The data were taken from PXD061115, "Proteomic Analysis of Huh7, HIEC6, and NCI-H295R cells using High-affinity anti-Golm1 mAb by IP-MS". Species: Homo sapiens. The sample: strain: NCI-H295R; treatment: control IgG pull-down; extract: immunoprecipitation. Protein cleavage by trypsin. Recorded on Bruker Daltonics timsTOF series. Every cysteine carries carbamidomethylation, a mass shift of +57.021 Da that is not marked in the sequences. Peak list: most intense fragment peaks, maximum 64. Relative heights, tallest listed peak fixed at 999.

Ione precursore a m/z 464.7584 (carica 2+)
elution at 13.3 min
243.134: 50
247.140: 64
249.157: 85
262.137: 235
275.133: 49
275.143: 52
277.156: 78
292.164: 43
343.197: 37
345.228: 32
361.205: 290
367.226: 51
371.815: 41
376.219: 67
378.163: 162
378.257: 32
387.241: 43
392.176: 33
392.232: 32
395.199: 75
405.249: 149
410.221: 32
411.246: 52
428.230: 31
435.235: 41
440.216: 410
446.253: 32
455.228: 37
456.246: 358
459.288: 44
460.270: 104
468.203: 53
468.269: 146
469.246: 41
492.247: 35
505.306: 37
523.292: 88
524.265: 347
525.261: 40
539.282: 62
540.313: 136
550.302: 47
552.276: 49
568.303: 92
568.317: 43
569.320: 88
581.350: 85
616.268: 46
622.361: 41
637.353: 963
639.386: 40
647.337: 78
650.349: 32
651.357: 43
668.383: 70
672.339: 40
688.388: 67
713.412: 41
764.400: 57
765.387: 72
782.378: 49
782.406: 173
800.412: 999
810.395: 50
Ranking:
1) KYLYVDK: 99%
Modifications: none; Calculated monoisotopic mass: 927.5066 Da; Precursor mass error: -4.6 ppm; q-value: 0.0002; Organism: Homo sapiens; Measured neutral mass: 927.502 Da; Specificity: one end was not made by the enzyme
Peak annotations: 800.412 (y6), 637.353 (y5), 440.216 (internal YLY), 456.246 (prec-NH3++), 524.265 (y4), 361.205 (y3), 262.137 (y2), 782.406 (b6), 378.163 (internal YVD), 405.249 (b3), 540.313 (a4), 249.157 (internal YL-CO), 277.156 (internal YL), 765.387 (b6-NH3), 376.219 (internal LYV), 539.282 (internal YLYV), 764.400 (b6-H2O), 275.143 (b2-NH3), 550.302 (b4-H2O), 387.241 (b3-H2O), 568.317 (b4), 292.164 (b2), 343.197 (y3-H2O), 650.349 (b5-NH3)